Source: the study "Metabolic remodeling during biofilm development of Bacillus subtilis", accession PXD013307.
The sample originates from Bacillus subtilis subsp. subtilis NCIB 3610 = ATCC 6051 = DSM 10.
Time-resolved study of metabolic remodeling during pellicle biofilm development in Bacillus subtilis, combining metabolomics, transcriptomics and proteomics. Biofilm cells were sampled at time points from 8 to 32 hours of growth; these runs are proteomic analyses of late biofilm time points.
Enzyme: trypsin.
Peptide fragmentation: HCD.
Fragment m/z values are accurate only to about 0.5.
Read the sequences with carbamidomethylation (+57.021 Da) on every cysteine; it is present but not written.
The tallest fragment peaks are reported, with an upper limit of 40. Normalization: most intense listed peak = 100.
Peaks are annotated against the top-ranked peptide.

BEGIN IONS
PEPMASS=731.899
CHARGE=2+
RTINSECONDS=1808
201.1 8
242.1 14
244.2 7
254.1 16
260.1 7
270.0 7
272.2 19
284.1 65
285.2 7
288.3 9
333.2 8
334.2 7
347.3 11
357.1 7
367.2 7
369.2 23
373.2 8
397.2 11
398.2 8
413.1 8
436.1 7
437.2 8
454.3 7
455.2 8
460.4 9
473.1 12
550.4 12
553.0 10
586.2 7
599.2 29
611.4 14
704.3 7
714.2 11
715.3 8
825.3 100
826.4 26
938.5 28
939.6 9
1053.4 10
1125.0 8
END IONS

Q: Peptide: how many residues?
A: 13 residues long.

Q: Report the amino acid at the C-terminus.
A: Arginine (R)

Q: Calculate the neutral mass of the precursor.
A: Mass (neutral) 1461.783 Da, computed as (m/z − 1.00728) × 2.

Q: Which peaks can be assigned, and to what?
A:
  272.2 y2
  373.2 y3
  599.2 y5
  825.3 y7
  413.1 y7 2+
  938.5 y8
  1053.4 y9
  611.4 y11 2+
  242.1 b2
  254.1 y2-H2O
  826.4 y7 iso1
  939.6 y8 iso1

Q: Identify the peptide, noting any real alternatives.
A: {"IKPADIPEPETPR": "secure"}